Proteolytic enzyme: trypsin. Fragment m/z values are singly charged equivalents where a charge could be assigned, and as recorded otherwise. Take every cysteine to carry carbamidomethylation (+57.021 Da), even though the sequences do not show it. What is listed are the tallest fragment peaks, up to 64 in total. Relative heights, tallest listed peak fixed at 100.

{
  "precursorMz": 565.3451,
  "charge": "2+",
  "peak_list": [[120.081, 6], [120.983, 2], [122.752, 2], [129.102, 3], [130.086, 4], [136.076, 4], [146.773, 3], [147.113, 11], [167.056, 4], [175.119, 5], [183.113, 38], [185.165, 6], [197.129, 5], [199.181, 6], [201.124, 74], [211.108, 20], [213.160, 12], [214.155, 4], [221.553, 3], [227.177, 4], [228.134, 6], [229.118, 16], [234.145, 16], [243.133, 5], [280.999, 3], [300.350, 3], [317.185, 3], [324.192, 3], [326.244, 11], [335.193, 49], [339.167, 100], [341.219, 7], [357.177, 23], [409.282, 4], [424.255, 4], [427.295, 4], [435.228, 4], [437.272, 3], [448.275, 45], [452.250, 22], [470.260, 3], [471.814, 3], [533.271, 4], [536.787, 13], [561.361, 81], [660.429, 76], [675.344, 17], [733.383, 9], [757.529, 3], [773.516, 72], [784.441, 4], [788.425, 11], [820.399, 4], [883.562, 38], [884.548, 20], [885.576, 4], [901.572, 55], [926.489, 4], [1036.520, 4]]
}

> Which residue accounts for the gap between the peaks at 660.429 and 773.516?
They sit 113.087 apart, and that matches leucine or isoleucine (L/I) (residue mass 113.084).

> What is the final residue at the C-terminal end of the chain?
K, that is, lysine.

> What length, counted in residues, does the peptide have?
10 residues long.

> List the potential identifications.
  EVQLVIITSK [almost certain]

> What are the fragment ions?
y1-18 (129.102), y1-17 (130.086), y1 (147.113), internal LV-28 (185.165), internal II-28 (199.181), a2 (201.124), b2-18 (211.108), internal LV (213.160), internal II (227.177), internal VQ (228.134), b2 (229.118), y2 (234.145), y3-18 (317.185), internal LVI (326.244), y3 (335.193), b3-18 (339.167), internal VQL (341.219), b3 (357.177), internal VIIT (427.295), y4 (448.275), b4-18 (452.250), b4 (470.260), y5 (561.361), y6 (660.429), y7 (773.516), y8-18 (883.562), y8-17 (884.548), y8 (901.572)

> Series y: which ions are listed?
y1, y2, y3, y4, y5, y6, y7 and y8.

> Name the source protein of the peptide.
Protein 4.1 homolog isoform X1 (LOC118277426, A0A9R0DGM8, Spodoptera frugiperda), residues 1698 to 1707; number of other genes with the same peptide: 2.